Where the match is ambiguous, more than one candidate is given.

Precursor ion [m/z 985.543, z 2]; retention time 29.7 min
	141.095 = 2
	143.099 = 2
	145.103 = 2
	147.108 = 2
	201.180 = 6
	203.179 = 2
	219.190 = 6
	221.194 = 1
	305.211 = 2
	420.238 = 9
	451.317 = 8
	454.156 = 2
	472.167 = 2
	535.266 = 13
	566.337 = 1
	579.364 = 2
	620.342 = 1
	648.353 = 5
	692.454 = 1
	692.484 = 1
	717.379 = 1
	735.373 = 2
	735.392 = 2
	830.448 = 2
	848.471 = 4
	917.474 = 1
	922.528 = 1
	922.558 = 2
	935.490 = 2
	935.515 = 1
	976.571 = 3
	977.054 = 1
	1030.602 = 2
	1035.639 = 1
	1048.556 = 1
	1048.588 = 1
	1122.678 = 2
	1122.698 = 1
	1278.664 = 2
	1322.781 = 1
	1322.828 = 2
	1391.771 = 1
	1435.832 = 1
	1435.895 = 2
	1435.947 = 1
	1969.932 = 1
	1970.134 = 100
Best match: [iTRAQ8plex]-DDISLSITELQK[iTRAQ8plex] 99%
PTMs: an iTRAQ 8-plex tag on the N-terminus and an iTRAQ 8-plex tag on K12; Formula: C72[13C]14H148N20[15N]2O29; Monoisotopic mass: 1969.1193 Da; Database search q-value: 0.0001; Protein match: ATP synthase subunit gamma (Ahy_A10g047851, A0A445B3M2); Taxon: Arachis hypogaea; Observed mass: 1969.071 Da
Peak labels:
tag ion: 305.21
b1+: 420.24
y1+: 451.32
b2+: 535.27
b3+: 648.35
y3+: 692.45
b4-H2O+: 717.38
b4+: 735.39
b5-H2O+: 830.45
b5+: 848.47
b6-H2O+: 917.47
y5+: 922.56
b6+: 935.49
prec-H2O++: 976.57
prec-NH3++: 977.05
y6+: 1035.64
b7+: 1048.59
y7+: 1122.68
b9+: 1278.66
y9+: 1322.78
b10+: 1391.77
y10+: 1435.90
prec+: 1970.13

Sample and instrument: Sample: Arachis hypogaea. Sample conditions: run type: fraction series; material: shell; extract: high-pH reversed-phase peptide fraction; itraq channels: mixed treatment conditions. Protein digestion was performed with trypsin. Run on TripleTOF 5600.